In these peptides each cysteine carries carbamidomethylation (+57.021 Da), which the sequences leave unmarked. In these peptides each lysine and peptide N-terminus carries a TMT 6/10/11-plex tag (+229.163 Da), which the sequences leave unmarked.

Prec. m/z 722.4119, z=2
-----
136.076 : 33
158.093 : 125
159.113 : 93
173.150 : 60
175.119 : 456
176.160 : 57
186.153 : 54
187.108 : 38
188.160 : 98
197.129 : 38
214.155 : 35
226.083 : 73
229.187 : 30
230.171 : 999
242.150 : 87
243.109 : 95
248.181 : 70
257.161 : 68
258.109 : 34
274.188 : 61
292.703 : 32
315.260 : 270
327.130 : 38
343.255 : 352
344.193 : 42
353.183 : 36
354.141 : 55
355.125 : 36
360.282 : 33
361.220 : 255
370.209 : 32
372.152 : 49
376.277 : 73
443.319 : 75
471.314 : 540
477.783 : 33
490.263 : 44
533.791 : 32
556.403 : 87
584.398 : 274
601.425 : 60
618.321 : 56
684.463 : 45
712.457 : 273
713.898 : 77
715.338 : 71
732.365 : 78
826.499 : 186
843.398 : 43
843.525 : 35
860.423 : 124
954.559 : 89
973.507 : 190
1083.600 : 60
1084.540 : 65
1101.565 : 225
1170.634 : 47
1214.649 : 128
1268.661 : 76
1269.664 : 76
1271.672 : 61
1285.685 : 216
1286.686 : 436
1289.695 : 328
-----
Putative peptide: LQLQNQESVR (confident)
Molecular formula: C58[13C]4H107N18[15N]O20 | Theoretical neutral mass: 1442.8044 Da | Error: +3.3 ppm | Intensity explained: 72% | Bonds covered: 9 of 9 | Protein match: SRC kinase signaling inhibitor 1 (Srcin1, A0A571BG39) | Location: 675-684 | Taxon: Mus musculus | Order not fixed by the main ion series: none
What each peak is: 158.093 y1-NH3, 159.113 SV-CO internal, 175.119 y1, 187.108 SV internal, 214.155 QL-CO internal, 230.171 whole tag, 242.150 QL internal, 243.109 QN internal, 257.161 y2-NH3, 258.109 QE internal, 274.188 y2, 315.260 a1, 343.255 b1, 344.193 y3-NH3, 354.141 NQE-H2O internal, 361.220 y3, 370.209 QLQ internal, 372.152 NQE internal, 443.319 a2, 471.314 b2, 490.263 y4, 556.403 a3, 584.398 b3, 618.321 y5, 684.463 a4, 712.457 b4, 713.898 p-NH3^2+, 715.338 y6-NH3, 732.365 y6, 826.499 b5, 843.398 y7-NH3, 860.423 y7, 954.559 b6, 973.507 y8, 1083.600 b7, 1084.540 y9-NH3, 1101.565 y9, 1170.634 b8

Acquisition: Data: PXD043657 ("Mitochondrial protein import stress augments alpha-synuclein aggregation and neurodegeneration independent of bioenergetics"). Species sampled: Mus musculus. Sample conditions: material: spinal cord, Triton X-100 insoluble fraction; extract: 0.5% Triton X-100 insoluble fraction. Digestion was done with trypsin. Which instrument? Orbitrap Fusion Lumos.